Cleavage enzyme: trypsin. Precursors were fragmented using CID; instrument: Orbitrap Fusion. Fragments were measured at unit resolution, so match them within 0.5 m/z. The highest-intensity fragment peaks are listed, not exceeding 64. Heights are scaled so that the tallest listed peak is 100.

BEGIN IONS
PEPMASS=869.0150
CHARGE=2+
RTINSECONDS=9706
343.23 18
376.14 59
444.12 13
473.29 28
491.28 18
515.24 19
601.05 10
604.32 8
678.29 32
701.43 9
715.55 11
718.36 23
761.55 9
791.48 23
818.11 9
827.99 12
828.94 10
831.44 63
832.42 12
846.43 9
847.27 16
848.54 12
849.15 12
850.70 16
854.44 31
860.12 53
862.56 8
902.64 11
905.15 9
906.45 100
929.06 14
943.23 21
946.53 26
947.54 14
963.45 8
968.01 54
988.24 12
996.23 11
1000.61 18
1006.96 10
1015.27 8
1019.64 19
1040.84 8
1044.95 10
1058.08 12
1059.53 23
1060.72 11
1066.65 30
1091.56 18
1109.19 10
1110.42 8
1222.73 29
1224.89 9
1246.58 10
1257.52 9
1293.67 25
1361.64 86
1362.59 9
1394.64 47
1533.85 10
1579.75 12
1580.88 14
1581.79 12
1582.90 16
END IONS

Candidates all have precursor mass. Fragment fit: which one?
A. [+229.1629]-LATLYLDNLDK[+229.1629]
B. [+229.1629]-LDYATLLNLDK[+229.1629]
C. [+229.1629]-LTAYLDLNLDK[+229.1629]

Best fit: C
Matched fragment ions of the b and y series: 15 for A, 12 for B and 20 for C.

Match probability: 99%
Identified fragments: 376.14 = y1 | 491.28 = y2 | 604.32 = y3 | 718.36 = y4 | 831.44 = y5 | 946.53 = y6 | 1059.53 = y7 | 1222.73 = y8 | 1293.67 = y9 | 1394.64 = y10 | 343.23 = b1 | 444.12 = b2 | 515.24 = b3 | 678.29 = b4 | 791.48 = b5 | 906.45 = b6 | 1019.64 = b7 | 1246.58 = b9 | 1361.64 = b10 | 701.43 = y4-NH3 | 860.12 = p-H2O++ | 832.42 = y5 isotope | 947.54 = y6 isotope | 1060.72 = y7 isotope | 1362.59 = b10 isotope